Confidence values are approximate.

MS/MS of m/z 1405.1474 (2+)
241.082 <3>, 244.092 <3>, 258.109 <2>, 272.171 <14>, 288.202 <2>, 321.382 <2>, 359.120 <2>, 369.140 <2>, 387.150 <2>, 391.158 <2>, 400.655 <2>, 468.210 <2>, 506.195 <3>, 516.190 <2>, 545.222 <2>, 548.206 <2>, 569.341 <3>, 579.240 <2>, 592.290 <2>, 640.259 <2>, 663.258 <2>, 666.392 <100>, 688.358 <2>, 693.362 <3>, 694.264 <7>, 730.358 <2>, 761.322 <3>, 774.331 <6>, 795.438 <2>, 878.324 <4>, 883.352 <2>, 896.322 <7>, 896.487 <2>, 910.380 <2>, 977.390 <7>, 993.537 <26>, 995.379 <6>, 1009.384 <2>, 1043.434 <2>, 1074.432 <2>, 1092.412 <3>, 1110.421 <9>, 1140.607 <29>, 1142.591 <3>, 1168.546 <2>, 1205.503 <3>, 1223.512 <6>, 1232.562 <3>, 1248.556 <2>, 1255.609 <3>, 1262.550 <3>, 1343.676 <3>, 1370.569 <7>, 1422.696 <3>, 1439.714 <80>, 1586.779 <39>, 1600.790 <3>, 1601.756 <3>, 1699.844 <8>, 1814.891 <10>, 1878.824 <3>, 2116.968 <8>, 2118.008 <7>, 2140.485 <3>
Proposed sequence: TSFDQDSDVDIFPSDFPTEPPSLPR (99%)
Modified residues: none
Precursor mass error: +1.3 ppm
Intensity explained: 79%
Protein match: DNA topoisomerase 2-beta (TOP2B, Q02880)
Species: Homo sapiens
Observed mass: 2808.280 Da
Peak identities:
ion	m/z
internal-DQ	244.092
y2	272.171
internal-DQD	359.120
internal-FDQ	391.158
y5	569.341
b5	579.240
y6	666.392
b6	694.264
y7	795.438
b8-H2O	878.324
b8	896.322
y8	896.487
b9-H2O	977.390
y9	993.537
b9	995.379
b10-H2O	1092.412
b10	1110.421
y10	1140.607
b11-H2O	1205.503
b11	1223.512
b12	1370.569
y13-NH3	1422.696
y13	1439.714
y14	1586.779
y15	1699.844
y16	1814.891

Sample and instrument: The sample material stems from Homo sapiens. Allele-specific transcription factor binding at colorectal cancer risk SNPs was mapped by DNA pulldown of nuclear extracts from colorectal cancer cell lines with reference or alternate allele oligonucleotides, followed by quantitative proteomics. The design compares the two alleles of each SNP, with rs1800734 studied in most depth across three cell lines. Digest: trypsin. Method used for fragmentation: HCD.